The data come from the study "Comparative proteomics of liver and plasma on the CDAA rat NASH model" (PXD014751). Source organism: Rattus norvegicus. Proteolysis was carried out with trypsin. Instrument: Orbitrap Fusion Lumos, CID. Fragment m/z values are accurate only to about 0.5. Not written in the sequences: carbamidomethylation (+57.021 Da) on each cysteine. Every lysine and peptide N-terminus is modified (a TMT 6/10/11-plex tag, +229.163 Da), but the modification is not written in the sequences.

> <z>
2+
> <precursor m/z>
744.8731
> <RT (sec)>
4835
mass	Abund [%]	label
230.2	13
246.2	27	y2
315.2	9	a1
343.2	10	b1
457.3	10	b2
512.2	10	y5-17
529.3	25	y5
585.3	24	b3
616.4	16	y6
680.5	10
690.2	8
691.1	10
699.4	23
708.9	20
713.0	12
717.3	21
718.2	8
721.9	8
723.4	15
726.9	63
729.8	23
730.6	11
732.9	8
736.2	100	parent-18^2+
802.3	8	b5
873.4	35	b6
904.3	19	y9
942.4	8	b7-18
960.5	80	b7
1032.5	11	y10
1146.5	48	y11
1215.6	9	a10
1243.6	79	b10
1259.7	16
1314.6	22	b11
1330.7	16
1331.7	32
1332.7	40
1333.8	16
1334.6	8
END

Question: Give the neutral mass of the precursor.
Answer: 1487.732 Da, from (m/z − 1.00728) × 2.

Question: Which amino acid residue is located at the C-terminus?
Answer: R (arginine).

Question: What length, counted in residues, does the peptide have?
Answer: Its length is 12 residues.

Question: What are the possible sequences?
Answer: LNQCGASPGEAR, probability 99%

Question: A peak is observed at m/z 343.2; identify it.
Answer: The signal at m/z 343.2 corresponds to b1, namely the first residue (L), charge 1+.

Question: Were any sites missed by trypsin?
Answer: Zero missed sites.